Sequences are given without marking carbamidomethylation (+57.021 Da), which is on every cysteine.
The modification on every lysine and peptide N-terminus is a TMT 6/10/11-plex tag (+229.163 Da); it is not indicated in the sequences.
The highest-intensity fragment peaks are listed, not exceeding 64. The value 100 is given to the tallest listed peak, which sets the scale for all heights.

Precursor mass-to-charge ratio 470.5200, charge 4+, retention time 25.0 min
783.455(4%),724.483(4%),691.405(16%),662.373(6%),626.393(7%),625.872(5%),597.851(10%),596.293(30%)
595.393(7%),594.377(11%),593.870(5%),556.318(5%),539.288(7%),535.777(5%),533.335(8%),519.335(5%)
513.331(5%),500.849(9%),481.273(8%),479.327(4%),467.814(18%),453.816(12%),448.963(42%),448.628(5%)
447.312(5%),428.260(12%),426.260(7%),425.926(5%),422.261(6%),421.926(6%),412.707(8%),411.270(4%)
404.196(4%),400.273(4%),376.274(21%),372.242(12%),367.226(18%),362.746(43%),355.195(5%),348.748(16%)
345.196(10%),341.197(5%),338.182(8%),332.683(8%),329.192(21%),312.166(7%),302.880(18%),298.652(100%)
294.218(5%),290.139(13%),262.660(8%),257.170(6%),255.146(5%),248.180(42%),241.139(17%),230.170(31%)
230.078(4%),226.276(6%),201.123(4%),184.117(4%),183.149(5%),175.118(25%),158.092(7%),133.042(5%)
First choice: KHPLMEEQVGPR, probability 0.99
PTMs: only the fixed ones
Molecular formula: C77[13C]8H141N21[15N]2O22S
Bond coverage: 10 of 11
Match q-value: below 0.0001
Source protein: Semaphorin-4C (SEMA4C, Q9C0C4)
Location: 396-407
Protein's organism: Homo sapiens
Observed mass: 1878.051 Da
Order taken from the database: G10-P11
Annotation: y1-NH3 = 158.092 | y1 = 175.118 | cleaved tag = 230.170 | y2-NH3 = 255.146 | b1++ = 294.218 | y3-NH3 = 312.166 | y3 = 329.192 | b2++ = 362.746 | b3++ = 411.270 | y4 = 428.260 | b4++ = 467.814 | b5++ = 533.335 | y5-NH3 = 539.288 | y5 = 556.318 | b6++ = 597.851 | b7++ = 662.373 | b2 = 724.483

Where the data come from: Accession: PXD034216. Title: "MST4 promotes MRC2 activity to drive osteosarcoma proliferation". The sample originates from Homo sapiens. The sample: strain: SaOS-2; material: osteosarcoma cells; tmt mix: MST4 overexpression and empty vector control, three replicates each. Protein cleavage by trypsin. Precursors were fragmented using HCD; instrument: Orbitrap Fusion.